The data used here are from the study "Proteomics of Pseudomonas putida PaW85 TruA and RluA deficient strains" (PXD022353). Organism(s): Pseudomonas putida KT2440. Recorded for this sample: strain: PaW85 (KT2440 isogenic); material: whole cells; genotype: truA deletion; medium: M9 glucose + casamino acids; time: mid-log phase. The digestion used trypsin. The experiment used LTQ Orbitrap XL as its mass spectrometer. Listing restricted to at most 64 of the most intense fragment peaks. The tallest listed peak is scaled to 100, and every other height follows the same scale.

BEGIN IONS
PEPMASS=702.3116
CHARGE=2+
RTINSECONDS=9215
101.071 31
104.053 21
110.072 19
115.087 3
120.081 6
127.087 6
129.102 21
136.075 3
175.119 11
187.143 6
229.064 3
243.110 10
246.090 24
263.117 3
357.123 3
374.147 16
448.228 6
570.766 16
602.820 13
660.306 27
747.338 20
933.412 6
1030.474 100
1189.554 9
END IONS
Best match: MNQPWSPDSWR
Confidence: 99%
Chemical formula: C62H86N18O18S
Intensity explained: 77%
Backbone bonds with an ion: 7 of 10
Measured neutral mass: 1402.609 Da
Order not fixed by the main ion series: M1-N2, P7-D8, S9-W10
Peak labels:
101.071: Q immonium
104.053: M immonium
175.119: y1
229.064: b2-NH3
243.110: int. NQ
246.090: b2
357.123: b3-NH3
374.147: b3
448.228: y3
570.766: y9-H2O²⁺
660.306: y5
747.338: y6
933.412: y7
1030.474: y8